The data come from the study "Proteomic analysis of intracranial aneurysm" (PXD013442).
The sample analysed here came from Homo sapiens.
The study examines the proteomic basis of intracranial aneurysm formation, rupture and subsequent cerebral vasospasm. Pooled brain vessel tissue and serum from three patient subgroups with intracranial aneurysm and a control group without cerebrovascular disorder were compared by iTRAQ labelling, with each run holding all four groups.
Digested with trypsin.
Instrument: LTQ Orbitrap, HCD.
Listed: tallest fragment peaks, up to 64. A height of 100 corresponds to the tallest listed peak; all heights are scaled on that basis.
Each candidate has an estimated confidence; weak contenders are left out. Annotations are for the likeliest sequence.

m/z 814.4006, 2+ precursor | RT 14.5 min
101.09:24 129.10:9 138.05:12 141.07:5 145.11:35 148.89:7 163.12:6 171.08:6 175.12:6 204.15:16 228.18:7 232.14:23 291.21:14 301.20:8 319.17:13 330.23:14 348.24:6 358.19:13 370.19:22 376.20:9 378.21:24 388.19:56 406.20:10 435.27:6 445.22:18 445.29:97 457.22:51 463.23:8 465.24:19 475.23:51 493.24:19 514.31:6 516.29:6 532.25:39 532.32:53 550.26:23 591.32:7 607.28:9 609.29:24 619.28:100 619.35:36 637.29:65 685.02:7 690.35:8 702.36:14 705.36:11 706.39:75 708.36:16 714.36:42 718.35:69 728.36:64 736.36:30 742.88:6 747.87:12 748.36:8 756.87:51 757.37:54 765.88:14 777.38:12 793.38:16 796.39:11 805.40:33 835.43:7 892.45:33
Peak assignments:
445.29: y3
532.32: y4
619.35: y5
706.39: y6
835.43: y7
892.45: y8
232.14: b1
319.17: b2
406.20: b3
493.24: b4
550.26: b5
637.29: b6
736.36: b7
793.38: b8
728.36: b13²⁺
756.87: b14²⁺
514.31: y4-H2O
388.19: b3-H2O
475.23: b4-H2O
532.25: b5-H2O
619.28: b6-H2O
718.35: b7-H2O
747.87: b14-H2O²⁺
748.36: b14-NH3²⁺
204.15: a1
378.21: a3
465.24: a4
609.29: a6
708.36: a7
805.40: prec-H2O²⁺
330.23: internal K(+144.10)G
145.11: intact tag
757.37: b14²⁺ iso1
Candidates, best first:
  (+144.10)-SSSSGSVGESSSK(+144.10)GP [near certain]
Mods: an iTRAQ 4-plex tag on the N-terminus and an iTRAQ 4-plex tag on K13 | Calculated mass: 1626.7940 Da | Precursor mass error: -4.5 ppm | Share of listed intensity explained: 76% | Cleavages seen: 14 of 14 | Protein: Keratin, type I cytoskeletal 10 (KRT10, P13645) | Taxon: Homo sapiens | Peptide ends: one end was not made by the enzyme